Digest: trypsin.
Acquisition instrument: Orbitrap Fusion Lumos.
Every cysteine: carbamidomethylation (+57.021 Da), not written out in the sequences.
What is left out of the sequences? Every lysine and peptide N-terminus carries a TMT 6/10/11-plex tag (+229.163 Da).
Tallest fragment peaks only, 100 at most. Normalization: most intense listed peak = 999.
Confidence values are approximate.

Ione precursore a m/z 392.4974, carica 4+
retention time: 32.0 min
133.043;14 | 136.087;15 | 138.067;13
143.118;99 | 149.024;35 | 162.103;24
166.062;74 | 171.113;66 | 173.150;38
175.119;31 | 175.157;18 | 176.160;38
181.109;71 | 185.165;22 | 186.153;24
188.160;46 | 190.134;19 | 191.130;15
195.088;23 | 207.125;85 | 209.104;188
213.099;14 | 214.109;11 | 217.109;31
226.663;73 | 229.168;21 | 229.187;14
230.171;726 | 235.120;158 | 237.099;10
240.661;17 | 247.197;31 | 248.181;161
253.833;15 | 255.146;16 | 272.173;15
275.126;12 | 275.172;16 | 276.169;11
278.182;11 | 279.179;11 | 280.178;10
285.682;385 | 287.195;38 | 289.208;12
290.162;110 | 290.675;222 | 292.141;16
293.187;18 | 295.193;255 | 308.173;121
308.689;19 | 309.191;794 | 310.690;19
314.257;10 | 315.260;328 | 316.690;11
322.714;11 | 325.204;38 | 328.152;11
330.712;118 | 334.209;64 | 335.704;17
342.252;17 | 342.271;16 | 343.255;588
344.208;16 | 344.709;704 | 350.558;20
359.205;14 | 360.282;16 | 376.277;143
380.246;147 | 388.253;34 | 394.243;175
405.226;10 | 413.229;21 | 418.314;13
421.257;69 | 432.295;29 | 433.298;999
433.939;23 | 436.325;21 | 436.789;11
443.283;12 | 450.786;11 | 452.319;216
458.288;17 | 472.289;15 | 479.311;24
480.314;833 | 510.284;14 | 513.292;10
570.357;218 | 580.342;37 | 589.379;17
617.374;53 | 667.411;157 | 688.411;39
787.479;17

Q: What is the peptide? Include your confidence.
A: LHHAVIPHGK (secure)

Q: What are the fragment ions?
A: y1 +K 376.277, y2 +G 433.298, y3 +H 570.357, y3++ 285.682, y4 +P 667.411, y4++ 334.209, b1 +L 343.255, b2 +H 480.314, b2++ 240.661, b3 +H 617.374, b3++ 309.191, b4 +A 688.411, b4++ 344.709, b5 +V 787.479, b5++ 394.243, b6++ +I 450.786, b4-H2O++ 335.704, a1 315.260, a2 452.319, a3 589.379, internal-AV-CO 143.118, internal-AV 171.113, internal-HA-CO 181.109, internal-HG 195.088, internal-PH-CO 207.125, internal-HA 209.104, internal-PH 235.120, internal-HH 275.126, internal-PHG 292.141, internal-HAV 308.173, internal-IPHG 405.226, internal-HAVI 421.257, tag ion 230.171

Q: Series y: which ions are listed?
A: y1, y2, y3 and y4.